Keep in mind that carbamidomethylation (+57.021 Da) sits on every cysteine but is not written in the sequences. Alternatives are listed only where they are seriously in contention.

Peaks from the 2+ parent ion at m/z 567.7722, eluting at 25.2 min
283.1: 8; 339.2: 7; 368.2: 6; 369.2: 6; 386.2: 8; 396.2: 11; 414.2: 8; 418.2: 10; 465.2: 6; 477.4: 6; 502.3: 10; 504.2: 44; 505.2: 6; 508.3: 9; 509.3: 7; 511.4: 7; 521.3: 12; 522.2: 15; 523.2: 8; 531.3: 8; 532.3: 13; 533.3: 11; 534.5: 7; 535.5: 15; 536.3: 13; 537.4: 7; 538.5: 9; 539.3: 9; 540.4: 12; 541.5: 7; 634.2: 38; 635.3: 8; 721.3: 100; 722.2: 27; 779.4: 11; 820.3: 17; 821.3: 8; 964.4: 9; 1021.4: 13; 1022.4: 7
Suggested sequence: IGGSVSSEENR
Posterior probability: 99%
Molecular formula: C44H75N15O20
Calculated monoisotopic mass: 1133.5313 Da
Explained intensity: 52%
Cleavages seen: 6 of 10
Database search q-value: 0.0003
Protein match: ATP-dependent zinc metallopeptidase (TCDM_02357, V5DN25)
Taxon: Trypanosoma cruzi
Neutral mass: 1133.530 Da
Stretches of unproven order: G3-S4, S7-E8, E9-R11
Peak annotations:
386.2	a5+
396.2	b5-H2O+
414.2	b5+
418.2	y3+
502.3	y10-H2O++
511.4	y10++
634.2	y5+
635.3	y5+ 13C
721.3	y6+
722.2	y6+ 13C
820.3	y7+
821.3	y7+ 13C
964.4	y9+
1021.4	y10+
1022.4	y10+ 13C

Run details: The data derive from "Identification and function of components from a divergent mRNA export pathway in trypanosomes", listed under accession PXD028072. Species: Trypanosoma cruzi Dm28c. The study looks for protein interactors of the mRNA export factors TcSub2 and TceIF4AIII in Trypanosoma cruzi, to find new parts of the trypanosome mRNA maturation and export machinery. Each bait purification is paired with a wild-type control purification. Experimental condition: strain: Dm28c; genotype: wild type. The digesting enzyme was trypsin. Tandem mass spectra were obtained on LTQ Orbitrap XL ETD. Expect fragment mass errors of up to 0.5 m/z.